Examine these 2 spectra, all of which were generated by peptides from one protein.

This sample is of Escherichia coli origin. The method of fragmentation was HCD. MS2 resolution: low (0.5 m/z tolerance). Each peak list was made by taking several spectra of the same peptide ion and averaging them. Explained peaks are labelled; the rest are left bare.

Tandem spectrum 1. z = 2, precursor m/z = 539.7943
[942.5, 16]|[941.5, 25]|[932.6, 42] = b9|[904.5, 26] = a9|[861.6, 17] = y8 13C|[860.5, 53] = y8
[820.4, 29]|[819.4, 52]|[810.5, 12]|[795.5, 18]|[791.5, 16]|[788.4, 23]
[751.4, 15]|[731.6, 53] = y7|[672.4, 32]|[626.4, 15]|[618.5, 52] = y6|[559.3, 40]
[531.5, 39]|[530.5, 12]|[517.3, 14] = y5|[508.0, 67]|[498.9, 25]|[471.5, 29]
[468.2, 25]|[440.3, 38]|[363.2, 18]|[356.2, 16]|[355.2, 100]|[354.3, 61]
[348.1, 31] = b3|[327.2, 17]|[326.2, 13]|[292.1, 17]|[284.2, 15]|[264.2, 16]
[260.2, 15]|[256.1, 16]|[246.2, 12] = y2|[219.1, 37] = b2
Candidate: M(+15.99)AEITASLVK 0.99

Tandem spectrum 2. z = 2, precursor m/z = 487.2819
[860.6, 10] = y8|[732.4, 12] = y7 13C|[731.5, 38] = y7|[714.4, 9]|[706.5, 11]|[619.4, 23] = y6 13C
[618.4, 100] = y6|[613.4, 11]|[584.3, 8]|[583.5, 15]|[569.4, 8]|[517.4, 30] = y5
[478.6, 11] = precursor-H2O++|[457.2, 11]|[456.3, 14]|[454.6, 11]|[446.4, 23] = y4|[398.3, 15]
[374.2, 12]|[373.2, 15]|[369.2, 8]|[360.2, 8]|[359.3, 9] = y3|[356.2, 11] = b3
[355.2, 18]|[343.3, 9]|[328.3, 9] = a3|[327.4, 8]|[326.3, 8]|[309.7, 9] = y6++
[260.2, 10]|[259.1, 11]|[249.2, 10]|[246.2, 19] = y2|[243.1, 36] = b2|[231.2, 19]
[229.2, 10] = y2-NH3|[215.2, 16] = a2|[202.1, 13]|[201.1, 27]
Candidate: (+42.01)-AEITASLVK 0.99

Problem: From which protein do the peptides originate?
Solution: Elongation factor Ts (tsf, P0A6P1).

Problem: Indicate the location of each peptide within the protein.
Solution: MAEITASLVK (1-10), AEITASLVK (2-10).

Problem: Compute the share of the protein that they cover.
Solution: They cover 10 of 283 residues (4%).